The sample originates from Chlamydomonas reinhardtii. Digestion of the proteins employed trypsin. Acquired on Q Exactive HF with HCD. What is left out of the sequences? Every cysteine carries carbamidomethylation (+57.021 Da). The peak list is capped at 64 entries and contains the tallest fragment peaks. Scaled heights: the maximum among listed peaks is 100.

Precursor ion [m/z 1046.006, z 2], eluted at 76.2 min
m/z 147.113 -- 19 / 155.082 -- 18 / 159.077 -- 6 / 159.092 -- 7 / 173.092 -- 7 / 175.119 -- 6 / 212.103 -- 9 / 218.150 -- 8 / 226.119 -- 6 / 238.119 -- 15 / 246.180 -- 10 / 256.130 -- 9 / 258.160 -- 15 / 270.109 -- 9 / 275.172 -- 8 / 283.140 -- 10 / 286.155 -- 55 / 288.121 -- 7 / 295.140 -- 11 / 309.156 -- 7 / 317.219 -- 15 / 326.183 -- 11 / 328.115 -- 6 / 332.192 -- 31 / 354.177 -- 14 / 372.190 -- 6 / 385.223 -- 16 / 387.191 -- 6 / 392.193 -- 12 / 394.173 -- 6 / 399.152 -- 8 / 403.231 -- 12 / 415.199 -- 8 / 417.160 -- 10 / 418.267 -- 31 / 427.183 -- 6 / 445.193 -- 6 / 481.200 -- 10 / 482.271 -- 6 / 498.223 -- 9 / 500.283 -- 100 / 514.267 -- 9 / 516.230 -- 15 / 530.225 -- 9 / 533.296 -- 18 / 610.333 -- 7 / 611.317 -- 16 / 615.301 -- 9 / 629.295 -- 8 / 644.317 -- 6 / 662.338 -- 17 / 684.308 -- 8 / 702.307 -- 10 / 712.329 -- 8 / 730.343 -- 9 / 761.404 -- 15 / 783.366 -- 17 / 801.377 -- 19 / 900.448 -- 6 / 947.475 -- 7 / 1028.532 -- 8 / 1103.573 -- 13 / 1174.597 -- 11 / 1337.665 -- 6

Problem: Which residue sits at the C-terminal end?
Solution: Lysine, i.e. K.

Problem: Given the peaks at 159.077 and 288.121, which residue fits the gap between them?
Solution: Observed difference: 129.044. Matching residue: glutamate (E). Residue mass: 129.043.

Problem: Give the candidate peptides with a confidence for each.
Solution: GTEGPGPGTYASSSTLQPAGGAK
Reliability: firm

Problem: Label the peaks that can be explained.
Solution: 147.113 = y1, 218.150 = y2, 275.172 = y3, 332.192 = y4, 403.231 = y5, 500.283 = y6, 1103.573 = y12, 1174.597 = y13, 1337.665 = y14, 159.077 = b2, 288.121 = b3, 611.317 = y7-NH3, 270.109 = b3-H2O, 481.200 = b6-H2O, 212.103 = GPG internal, 226.119 = PAG internal, 238.119 = PGT-H2O internal, 256.130 = PGT internal, 283.140 = PAGG internal, 309.156 = GPGP internal, 354.177 = QPAG internal

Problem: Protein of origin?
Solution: Uncharacterized protein (CHLRE_12g538050v5, A0A2K3D5A7), residues 278 to 300.

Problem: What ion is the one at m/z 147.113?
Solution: m/z 147.113 is due to y1, that is, the last residue (K), charge 1+.

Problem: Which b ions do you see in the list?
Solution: b2 and b3.